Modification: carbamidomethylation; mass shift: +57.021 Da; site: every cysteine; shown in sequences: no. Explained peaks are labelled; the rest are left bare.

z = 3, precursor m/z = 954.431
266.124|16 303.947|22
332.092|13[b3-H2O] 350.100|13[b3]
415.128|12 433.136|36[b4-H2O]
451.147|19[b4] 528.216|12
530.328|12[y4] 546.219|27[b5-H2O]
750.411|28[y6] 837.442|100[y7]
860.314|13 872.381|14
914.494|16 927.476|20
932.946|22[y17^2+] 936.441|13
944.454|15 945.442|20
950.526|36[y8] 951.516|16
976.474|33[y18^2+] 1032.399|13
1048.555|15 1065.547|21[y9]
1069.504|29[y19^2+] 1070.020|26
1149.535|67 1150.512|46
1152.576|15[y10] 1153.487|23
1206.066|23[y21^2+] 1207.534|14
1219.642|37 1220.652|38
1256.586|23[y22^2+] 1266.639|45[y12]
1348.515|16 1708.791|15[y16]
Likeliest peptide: DSM(+15.99)TLCWSRPETDGGSDISGYIIER
Posterior probability: 99%
Modified residues: oxidation on M3
Chemical formula: C119H185N33O45S2
Theoretical neutral mass: 2860.2644 Da
Matched intensity: 51%
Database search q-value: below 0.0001
Source protein: Titin (Ttn, A2ASS6)
Protein positions: 27786-27810
Organism: Mus musculus
Observed mass: 2860.271 Da

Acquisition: Sample source (organism): Mus musculus. Protein cleavage by trypsin. Fragmentation by HCD; spectra measured on Q Exactive HF.